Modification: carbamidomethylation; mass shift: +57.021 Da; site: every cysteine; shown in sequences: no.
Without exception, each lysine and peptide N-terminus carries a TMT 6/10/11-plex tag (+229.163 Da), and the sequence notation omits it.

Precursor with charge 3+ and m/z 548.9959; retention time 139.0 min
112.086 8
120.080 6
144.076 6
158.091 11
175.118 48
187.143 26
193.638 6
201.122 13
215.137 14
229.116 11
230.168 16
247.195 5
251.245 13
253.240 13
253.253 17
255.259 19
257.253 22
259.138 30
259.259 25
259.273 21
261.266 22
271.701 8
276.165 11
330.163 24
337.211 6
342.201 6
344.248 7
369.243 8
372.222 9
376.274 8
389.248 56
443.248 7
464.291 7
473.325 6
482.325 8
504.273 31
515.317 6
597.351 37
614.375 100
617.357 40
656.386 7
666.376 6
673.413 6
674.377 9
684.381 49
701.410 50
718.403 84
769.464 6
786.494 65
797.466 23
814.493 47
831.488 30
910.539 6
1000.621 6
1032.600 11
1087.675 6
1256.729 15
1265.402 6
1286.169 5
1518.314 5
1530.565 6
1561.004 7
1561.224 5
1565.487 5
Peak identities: 112.086: imm(R-NH3); 158.091: y1-NH3; 175.118: y1; 187.143: internal IT-CO; 193.638: b1^2; 201.122: internal SL; 215.137: internal IT; 229.116: internal LD; 230.168: cleaved tag; 259.138: y2-NH3; 276.165: y2; 330.163: internal TLD; 342.201: b4-H2O^2; 372.222: y3-NH3; 389.248: y3; 443.248: internal ITLD; 464.291: b6^2; 482.325: b2-NH3; 504.273: y4; 597.351: b3-NH3; 614.375: b3; 617.357: y5; 673.413: a4; 684.381: b4-NH3; 701.410: b4; 718.403: y6; 786.494: a5; 797.466: b5-NH3; 814.493: b5; 831.488: y7; 1256.729: b9
Call: RLDSLITLDLTR, probability 99%
Cleavages seen: 10 of 11
Precursor neutral mass: 1643.966 Da

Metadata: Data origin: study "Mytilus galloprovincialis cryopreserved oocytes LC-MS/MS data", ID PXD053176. The sample is from Mytilus galloprovincialis. Sample details: material: oocytes; multiplexed conditions: seawater control, DMSO 1.5 M, ethylene glycol 1.5 M, each cryoprotectant with flash freezing or monitored slow freezing; fraction: 7. Protein cleavage by trypsin. Measured on LTQ Orbitrap Elite.